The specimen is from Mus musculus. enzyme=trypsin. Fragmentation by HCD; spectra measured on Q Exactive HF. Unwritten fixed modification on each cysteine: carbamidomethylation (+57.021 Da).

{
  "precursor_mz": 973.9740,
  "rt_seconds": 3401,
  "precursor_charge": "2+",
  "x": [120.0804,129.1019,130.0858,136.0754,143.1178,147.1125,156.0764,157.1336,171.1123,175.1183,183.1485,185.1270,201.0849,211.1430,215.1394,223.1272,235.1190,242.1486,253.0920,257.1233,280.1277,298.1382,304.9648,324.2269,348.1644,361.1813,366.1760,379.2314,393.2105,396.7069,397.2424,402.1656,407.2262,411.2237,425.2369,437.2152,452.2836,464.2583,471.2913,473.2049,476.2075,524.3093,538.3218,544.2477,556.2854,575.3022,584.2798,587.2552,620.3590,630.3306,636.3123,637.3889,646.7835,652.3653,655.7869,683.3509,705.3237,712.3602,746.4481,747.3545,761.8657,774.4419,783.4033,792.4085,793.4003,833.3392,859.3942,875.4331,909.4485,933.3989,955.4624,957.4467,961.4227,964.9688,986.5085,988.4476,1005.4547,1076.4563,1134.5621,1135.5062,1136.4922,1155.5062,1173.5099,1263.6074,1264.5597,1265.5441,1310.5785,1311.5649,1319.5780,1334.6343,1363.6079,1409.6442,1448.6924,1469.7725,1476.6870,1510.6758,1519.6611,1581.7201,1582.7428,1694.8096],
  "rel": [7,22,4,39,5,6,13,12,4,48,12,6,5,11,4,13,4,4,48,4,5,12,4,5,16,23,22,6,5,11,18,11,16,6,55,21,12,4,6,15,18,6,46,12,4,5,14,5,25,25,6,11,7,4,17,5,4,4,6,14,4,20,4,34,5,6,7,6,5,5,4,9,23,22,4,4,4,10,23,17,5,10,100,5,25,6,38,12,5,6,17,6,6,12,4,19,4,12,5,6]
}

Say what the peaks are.
y1 +R 175.1183
y3 +AD 361.1813
y4 +D 476.2075
y7 +NQD 833.3392
y8 +K 961.4227
y9 +D 1076.4563
y10 +P 1173.5099
y10²⁺ 587.2552
y11 +H 1310.5785
y11²⁺ 655.7869
y12 +V 1409.6442
y12²⁺ 705.3237
y13²⁺ +L 761.8657
b4 425.2369
b5 +L 538.3218
b6 +V 637.3889
b7 +H 774.4419
y10-H2O 1155.5062
y11-H2O²⁺ 646.7835
y16-H2O²⁺ 909.4485
b4-H2O 407.2262
b6-NH3 620.3590
a4 397.2424
a7 746.4481
p-H2O²⁺ 964.9688

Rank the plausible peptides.
1. [Gln->pyro-Glu]-QLSILVHPDKNQDDADR (confidence 0.99)

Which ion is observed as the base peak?
The ion observed at m/z 1173.5099 is y10. It represents the last 10 residues (PDKNQDDADR), charge 1+.